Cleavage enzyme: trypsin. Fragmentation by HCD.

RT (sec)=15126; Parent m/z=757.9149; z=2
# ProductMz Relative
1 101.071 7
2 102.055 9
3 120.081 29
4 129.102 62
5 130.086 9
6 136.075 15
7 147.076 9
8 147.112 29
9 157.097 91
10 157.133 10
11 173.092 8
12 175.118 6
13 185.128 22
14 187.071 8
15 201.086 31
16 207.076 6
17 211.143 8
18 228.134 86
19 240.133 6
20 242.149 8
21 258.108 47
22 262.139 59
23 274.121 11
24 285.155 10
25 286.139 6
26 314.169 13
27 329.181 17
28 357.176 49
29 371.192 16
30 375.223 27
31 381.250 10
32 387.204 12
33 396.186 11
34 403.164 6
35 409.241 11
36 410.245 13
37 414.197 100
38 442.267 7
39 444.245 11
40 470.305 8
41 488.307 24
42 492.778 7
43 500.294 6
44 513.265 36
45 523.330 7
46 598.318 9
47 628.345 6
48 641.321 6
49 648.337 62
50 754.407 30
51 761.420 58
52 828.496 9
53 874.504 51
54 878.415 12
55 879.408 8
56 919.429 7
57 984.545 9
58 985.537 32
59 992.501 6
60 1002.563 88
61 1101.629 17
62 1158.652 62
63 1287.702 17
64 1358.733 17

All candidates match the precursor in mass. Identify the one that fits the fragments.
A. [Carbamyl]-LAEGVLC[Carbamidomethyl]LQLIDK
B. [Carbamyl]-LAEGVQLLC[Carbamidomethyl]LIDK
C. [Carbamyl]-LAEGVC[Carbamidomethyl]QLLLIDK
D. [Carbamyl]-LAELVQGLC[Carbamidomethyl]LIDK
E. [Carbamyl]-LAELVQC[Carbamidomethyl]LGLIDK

Option B: [Carbamyl]-LAEGVQLLC[Carbamidomethyl]LIDK. Matched fragment ions of the b and y series: 14 for A, 19 for B, 14 for C, 13 for D and 10 for E.

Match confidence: almost certain, 99%
Annotation:
101.071 imm(Q)
102.055 imm(E)
129.102 a_1
130.086 y_1-NH3
147.112 y_1
157.097 b_1
173.092 internal AE-CO
187.071 internal EG
201.086 internal AE
228.134 b_2
242.149 internal QL
258.108 internal AEG
262.139 y_2
274.121 internal LC[Carbamidomethyl]
285.155 internal GVQ
286.139 internal EGV
329.181 a_3
357.176 b_3
375.223 y_3
387.204 internal LLC[Carbamidomethyl]
396.186 b_4-H2O
414.197 b_4
488.307 y_4
492.778 y_8-H2O^2+
513.265 b_5
641.321 b_6
648.337 y_5
754.407 b_7
761.420 y_6
874.504 y_7
984.545 y_8-H2O
985.537 y_8-NH3
1002.563 y_8
1101.629 y_9
1158.652 y_10
1287.702 y_11
1358.733 y_12